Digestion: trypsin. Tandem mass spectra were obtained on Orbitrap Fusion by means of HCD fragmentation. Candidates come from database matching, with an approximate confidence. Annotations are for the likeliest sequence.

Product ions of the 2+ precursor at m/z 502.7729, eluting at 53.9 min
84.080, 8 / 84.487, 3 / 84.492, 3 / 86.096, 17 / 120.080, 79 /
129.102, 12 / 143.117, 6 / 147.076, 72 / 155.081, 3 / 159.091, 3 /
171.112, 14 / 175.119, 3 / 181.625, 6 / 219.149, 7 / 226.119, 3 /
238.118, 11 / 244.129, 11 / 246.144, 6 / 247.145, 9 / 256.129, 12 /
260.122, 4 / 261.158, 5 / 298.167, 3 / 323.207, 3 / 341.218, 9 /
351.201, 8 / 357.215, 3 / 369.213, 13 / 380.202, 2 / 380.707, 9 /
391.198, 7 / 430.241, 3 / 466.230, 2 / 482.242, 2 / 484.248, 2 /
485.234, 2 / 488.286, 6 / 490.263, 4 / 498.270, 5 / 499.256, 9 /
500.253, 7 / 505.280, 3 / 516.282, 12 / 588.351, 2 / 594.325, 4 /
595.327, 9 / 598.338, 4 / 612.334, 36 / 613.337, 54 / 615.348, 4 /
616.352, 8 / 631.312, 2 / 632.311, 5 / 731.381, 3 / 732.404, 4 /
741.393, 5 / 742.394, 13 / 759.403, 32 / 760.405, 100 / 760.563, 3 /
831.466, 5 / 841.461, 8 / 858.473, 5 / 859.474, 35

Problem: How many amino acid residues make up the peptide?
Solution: 10 amino acid residues.

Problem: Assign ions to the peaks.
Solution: y2 +AG at 147.08, y3 +V at 246.14, b2 +KD at 244.13, b5 +PGT at 499.26, b6 +I at 612.33, b7 +F at 759.40, b7^2 at 380.20, b8 +V at 858.47, b2-H2O at 226.12, b6-H2O at 594.33, b7-H2O at 741.39, internal PGT-H2O at 238.12, internal PGT at 256.13, internal PGTI at 369.21, internal PGTIF at 516.28, internal PGTIFV at 615.35, K-NH3 immonium at 84.08, L/I immonium at 86.10, F immonium at 120.08

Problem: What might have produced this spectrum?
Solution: {"KDPGTIFVAG": "very strong, 99%"}

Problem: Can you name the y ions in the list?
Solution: y2 and y3.

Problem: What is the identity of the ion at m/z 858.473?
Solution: That's b8 at m/z 858.473, in other words the first 8 residues (KDPGTIFV), charge 1+.